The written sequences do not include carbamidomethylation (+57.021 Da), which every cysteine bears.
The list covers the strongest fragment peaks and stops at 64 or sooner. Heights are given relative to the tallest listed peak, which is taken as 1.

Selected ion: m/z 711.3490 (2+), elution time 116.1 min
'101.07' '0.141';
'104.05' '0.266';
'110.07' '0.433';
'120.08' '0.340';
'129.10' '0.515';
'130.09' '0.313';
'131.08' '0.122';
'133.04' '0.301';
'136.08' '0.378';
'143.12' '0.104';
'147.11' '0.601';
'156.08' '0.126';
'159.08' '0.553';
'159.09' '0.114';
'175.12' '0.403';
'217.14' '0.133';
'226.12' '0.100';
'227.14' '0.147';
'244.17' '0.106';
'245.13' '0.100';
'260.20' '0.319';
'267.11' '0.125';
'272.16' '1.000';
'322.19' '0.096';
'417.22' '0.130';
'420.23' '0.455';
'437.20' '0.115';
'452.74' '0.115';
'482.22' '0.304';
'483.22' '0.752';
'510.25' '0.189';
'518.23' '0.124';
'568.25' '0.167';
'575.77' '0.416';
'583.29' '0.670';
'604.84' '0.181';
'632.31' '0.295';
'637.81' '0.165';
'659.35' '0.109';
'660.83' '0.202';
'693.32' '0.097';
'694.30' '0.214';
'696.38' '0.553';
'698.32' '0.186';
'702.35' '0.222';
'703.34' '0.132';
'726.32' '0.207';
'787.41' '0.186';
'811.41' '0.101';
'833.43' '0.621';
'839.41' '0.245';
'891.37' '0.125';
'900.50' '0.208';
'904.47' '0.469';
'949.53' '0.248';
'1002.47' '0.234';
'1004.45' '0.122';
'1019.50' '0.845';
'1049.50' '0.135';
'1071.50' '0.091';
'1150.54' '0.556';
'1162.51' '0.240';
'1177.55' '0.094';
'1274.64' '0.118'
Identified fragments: 147.11: y1; 260.20: y2; 420.23: y3; 583.29: y4; 696.38: y5; 833.43: y6; 417.22: y6^2; 904.47: y7; 452.74: y7^2; 1019.50: y8; 510.25: y8^2; 1150.54: y9; 575.77: y9^2; 632.31: y10^2; 660.83: y11^2; 159.08: b2; 272.16: b3; 518.23: b5; 726.32: b7; 839.41: b8; 1002.47: b9; 1162.51: b10; 129.10: y1-18; 130.09: y1-17; 131.08: a2; 244.17: a3; 702.35: prec-18^2; 217.14: int(LM-28); 245.13: int(LM); 322.19: int(AHL); 104.05: Imm-M; 110.07: Imm-H; 133.04: Imm-C(cam); 136.08: Imm-Y
Top hit: TGLMDAHLYCLK, almost certain
Modified residues: only the fixed ones
Bonds covered: 11 of 11
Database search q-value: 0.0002
Measured neutral mass: 1420.683 Da

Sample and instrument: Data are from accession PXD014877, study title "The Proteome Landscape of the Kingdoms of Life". The sample: organism: Gallus gallus; fraction: high-pH fraction 7. Peptides were generated by digestion with trypsin. Mass spectrometer Q Exactive, fragmentation HCD.